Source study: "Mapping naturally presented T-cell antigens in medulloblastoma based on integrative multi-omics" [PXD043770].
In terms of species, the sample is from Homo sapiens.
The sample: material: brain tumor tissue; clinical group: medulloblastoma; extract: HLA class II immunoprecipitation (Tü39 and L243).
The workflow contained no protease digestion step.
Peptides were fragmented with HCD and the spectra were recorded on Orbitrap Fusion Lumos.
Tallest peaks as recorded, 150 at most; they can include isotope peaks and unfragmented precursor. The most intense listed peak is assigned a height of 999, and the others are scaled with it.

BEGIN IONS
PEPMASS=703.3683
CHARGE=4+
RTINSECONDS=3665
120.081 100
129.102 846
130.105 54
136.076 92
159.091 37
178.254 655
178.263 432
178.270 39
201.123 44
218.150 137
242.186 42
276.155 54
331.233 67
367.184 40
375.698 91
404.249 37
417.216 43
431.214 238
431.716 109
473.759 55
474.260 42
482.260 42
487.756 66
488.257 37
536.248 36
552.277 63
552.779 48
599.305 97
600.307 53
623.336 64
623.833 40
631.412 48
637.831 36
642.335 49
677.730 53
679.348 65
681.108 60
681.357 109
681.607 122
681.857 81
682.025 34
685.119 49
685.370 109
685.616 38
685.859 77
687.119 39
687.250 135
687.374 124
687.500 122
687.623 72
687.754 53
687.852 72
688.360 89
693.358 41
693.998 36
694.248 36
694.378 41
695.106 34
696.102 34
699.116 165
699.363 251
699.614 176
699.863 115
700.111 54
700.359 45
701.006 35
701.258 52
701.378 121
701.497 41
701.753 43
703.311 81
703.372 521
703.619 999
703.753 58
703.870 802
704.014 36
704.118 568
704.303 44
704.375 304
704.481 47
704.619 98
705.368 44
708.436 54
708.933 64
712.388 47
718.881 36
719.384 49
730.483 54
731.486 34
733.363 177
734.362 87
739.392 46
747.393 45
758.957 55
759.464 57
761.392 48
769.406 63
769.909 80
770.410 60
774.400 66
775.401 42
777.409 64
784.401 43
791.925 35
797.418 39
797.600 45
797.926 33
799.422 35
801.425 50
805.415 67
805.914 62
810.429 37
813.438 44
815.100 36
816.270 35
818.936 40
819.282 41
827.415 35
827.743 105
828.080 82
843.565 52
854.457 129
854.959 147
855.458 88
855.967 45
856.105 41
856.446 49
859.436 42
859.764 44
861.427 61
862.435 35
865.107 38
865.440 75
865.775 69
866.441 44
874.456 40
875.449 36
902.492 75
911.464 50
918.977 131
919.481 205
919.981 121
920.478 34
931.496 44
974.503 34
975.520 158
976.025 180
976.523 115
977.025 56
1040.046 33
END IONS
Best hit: [Gln->pyro-Glu]-QEKLNHQLEGLTFQMKKNAEELKA, probability 99%
Modifications: cyclisation to pyroglutamate on the N-terminus | Formula: C123H200N34O39S | Theoretical neutral mass: 2809.4433 Da | Error: +0.3 ppm | Explained intensity: 50% | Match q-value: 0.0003 | Protein match: Apolipoprotein A-IV (APOA4, P06727) | Precursor neutral mass: 2809.444 Da
Peak annotations:
- y2, 218.150
- y3, 331.233
- y7, 774.400
- y8, 902.492
- y12 2+, 718.881
- y13 2+, 769.406
- y15 2+, 854.457
- y16 2+, 918.977
- y17 2+, 975.520
- b4, 482.260
- b6, 733.363
- b6 2+, 367.184
- b7, 861.427
- b7 2+, 431.214
- b8, 974.503
- b8 2+, 487.756
- b9 2+, 552.277
- b12 2+, 687.852
- b13 2+, 761.392
- b20 3+, 784.401
- b21 3+, 827.415
- b22 3+, 865.107
- y2-NH3, 201.123
- a6, 705.368
- p-NH3 4+, 699.116
- p 4+, 703.372
- Imm-F, 120.081
- b7 2+ isotope, 431.716
- b8 2+ isotope, 488.257
- b9 2+ isotope, 552.779
- b12 2+ isotope, 688.360
- p-NH3 4+ isotope, 699.363
- p-NH3 4+ 2nd isotope, 699.614
- p-NH3 4+ 3rd isotope, 699.863
- p 4+ isotope, 703.619
- p 4+ 2nd isotope, 703.870
- p 4+ 3rd isotope, 704.118
- y12 2+ isotope, 719.384
- b6 isotope, 734.362
- y13 2+ isotope, 769.909
- y13 2+ 2nd isotope, 770.410
- y7 isotope, 775.401
- y15 2+ isotope, 854.959
- y15 2+ 2nd isotope, 855.458
- y15 2+ 3rd isotope, 855.967
- b7 isotope, 862.435
- b22 3+ isotope, 865.440
- b22 3+ 2nd isotope, 865.775
- y16 2+ isotope, 919.481
- y16 2+ 2nd isotope, 919.981
- y16 2+ 3rd isotope, 920.478
- y17 2+ isotope, 976.025
- y17 2+ 2nd isotope, 976.523
- y17 2+ 3rd isotope, 977.025